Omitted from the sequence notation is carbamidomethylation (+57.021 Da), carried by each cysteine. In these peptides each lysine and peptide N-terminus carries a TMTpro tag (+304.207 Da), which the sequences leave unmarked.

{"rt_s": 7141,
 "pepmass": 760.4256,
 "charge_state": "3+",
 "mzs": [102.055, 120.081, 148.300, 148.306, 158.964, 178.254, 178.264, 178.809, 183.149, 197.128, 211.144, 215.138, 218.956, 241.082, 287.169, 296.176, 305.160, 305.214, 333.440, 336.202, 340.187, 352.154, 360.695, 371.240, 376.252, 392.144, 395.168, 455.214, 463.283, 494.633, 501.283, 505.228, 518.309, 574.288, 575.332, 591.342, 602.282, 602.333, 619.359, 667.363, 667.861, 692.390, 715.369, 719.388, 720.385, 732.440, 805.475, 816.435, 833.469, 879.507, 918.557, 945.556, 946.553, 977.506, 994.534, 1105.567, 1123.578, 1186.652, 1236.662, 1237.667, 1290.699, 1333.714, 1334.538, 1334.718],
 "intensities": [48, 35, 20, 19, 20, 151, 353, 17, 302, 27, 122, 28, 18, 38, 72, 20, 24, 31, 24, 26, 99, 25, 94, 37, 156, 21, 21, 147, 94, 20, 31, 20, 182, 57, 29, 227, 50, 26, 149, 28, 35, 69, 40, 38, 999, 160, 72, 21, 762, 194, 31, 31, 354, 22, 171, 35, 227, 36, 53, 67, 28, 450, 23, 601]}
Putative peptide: ASQELIPIEDFITPVRF (99%)
Mods: only the fixed ones
Chemical formula: C100[13C]7H168N22[15N]2O30
Explained intensity: 84%
Bonds covered: 13 of 16
Source protein: Large ribosomal subunit protein mL40 (Mrpl40, Q9Z2Q5)
Species: Mus musculus
Observed mass: 2278.255 Da
Order taken from the database: P14-F17
Identified fragments:
102.055 immonium E
120.081 immonium F
183.149 int IP-CO
197.128 int PV
211.144 int IP
215.138 int IT
305.160 y2-NH3
305.214 intact tag
340.187 int PIE
376.252 b1
392.144 int EDF
455.214 int PIED
463.283 b2
501.283 y4-NH3
505.228 int IEDF
518.309 y4
591.342 b3
602.282 int PIEDF
602.333 y5-NH3
619.359 y5
667.363 y11(2+)
667.861 y11(2+)+i
692.390 a4
715.369 int PIEDFI
720.385 b4
732.440 y6
805.475 a5
816.435 b5-NH3
833.469 b5
879.507 y7
918.557 a6
946.553 b6
977.506 y8-NH3
994.534 y8
1105.567 y9-H2O
1123.578 y9
1236.662 y10
1237.667 y10+i
1333.714 y11
1334.718 y11+i

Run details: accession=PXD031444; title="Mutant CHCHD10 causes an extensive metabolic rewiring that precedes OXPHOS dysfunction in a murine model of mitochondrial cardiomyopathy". In terms of species, the sample is from Mus musculus. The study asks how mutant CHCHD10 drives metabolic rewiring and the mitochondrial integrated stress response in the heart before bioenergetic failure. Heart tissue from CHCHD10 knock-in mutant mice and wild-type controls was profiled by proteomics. The sample: material: heart. The proteins had been digested by trypsin. The peptide ions were fragmented by HCD; the mass spectrometer was Orbitrap Fusion Lumos.